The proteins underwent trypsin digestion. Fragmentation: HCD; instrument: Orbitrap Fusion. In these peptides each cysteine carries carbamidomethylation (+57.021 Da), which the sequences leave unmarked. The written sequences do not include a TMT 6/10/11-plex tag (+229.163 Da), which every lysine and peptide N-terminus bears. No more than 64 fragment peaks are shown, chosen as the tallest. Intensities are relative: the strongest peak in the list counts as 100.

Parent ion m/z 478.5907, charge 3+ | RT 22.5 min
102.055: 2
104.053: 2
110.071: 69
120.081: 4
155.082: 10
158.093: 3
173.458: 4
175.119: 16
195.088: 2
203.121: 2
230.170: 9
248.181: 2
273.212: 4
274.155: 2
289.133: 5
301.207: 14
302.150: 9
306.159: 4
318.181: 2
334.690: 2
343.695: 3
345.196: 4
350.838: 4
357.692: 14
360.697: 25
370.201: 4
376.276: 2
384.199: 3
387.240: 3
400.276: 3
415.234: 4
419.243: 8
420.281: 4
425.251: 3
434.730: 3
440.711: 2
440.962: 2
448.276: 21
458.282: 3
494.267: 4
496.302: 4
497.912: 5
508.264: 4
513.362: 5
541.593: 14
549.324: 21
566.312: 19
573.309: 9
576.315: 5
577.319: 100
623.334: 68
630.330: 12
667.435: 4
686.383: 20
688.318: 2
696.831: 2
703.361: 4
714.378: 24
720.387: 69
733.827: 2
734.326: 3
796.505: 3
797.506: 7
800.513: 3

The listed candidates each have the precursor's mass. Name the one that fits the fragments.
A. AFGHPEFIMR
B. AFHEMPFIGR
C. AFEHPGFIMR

C: AFEHPGFIMR.

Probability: 0.99
Peak assignments: y1 = 175.119, y2 = 306.159, y3 = 419.243, y4 = 566.312, y5 = 623.334, y6 = 720.387, y6^2 = 360.697, b1 = 301.207, b2 = 448.276, b3 = 577.319, b4 = 714.378, b4^2 = 357.692, b6^2 = 434.730, b7^2 = 508.264, b9^2 = 630.330, y1-NH3 = 158.093, y2-NH3 = 289.133, y6-NH3 = 703.361, a1 = 273.212, a2 = 420.281, a3 = 549.324, a4 = 686.383, int PG = 155.082, int PGF = 302.150, int GFI = 318.181, int PGFI = 415.234, immonium E = 102.055, immonium M = 104.053, immonium H = 110.071, immonium F = 120.081, whole tag = 230.170